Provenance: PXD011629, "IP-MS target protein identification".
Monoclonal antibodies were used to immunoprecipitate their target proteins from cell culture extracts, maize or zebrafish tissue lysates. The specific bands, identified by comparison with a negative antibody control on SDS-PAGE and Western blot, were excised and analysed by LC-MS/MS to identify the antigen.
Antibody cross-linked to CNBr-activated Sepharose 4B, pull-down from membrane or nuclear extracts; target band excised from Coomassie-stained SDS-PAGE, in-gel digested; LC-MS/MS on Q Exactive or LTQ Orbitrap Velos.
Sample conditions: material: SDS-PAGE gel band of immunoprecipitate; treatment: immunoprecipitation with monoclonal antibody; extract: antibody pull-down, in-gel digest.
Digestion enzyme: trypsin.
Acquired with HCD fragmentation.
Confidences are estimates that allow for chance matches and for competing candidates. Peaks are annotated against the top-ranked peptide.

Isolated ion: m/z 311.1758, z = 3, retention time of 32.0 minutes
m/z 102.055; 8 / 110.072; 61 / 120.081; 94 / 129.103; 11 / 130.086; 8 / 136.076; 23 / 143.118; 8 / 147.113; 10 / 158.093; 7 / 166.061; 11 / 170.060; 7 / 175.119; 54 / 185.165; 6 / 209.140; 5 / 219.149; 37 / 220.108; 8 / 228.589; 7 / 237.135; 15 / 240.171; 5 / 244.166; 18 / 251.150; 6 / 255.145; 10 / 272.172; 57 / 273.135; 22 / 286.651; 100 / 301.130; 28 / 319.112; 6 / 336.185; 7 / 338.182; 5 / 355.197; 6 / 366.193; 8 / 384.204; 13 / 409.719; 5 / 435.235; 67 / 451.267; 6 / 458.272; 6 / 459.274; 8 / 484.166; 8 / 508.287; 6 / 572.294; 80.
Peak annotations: 175.119: y(1) +R; 272.172: y(2) +P; 435.235: y(3) +Y; 572.294: y(4) +H; 286.651: y(4) 2+; 336.185: y(5) 2+ +V; 409.719: y(6) 2+ +F; 158.093: y(1)-NH3; 255.145: y(2)-NH3; 209.140: internal-VH-CO; 237.135: internal-VH; 273.135: internal-HY-CO; 301.130: internal-HY; 384.204: internal-FVH; 110.072: Imm-H; 120.081: Imm-F; 136.076: Imm-Y
Likeliest peptide: IFVHYPR (prob. 99%)
Modifications: none
Elemental formula: C46H66N12O9
Theoretical neutral mass: 930.5076 Da
Explained intensity: 76%
Backbone bonds with an ion: 6 of 6
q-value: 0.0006
Observed mass: 930.506 Da